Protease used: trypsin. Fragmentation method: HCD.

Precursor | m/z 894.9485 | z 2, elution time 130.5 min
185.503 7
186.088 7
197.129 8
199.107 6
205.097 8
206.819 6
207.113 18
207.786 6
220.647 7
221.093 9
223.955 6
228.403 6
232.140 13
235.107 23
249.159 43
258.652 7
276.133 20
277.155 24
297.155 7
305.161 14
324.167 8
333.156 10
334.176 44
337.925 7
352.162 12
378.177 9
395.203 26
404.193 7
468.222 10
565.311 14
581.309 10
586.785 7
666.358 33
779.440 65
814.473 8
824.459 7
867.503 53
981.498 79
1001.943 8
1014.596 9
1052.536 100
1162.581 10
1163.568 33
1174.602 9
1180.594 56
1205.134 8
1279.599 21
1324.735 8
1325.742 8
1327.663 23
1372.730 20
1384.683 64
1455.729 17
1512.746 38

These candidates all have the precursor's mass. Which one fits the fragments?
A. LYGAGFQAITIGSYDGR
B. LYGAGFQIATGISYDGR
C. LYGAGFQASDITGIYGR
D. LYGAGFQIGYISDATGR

Option C.

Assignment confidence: high
Interpreted peaks:
186.088 → int. GAG
205.097 → int. GF
221.093 → int. YG
232.140 → y2+
249.159 → a2+
276.133 → int. FQ
277.155 → b2+
333.156 → int. GFQ
334.176 → b3+
378.177 → y3-NH3+
395.203 → y3+
404.193 → int. AGFQ
565.311 → y5+
666.358 → y6+
779.440 → y7+
981.498 → y9+
1052.536 → y10+
1162.581 → y11-H2O+
1163.568 → y11-NH3+
1180.594 → y11+
1327.663 → y12+
1384.683 → y13+
1455.729 → y14+
1512.746 → y15+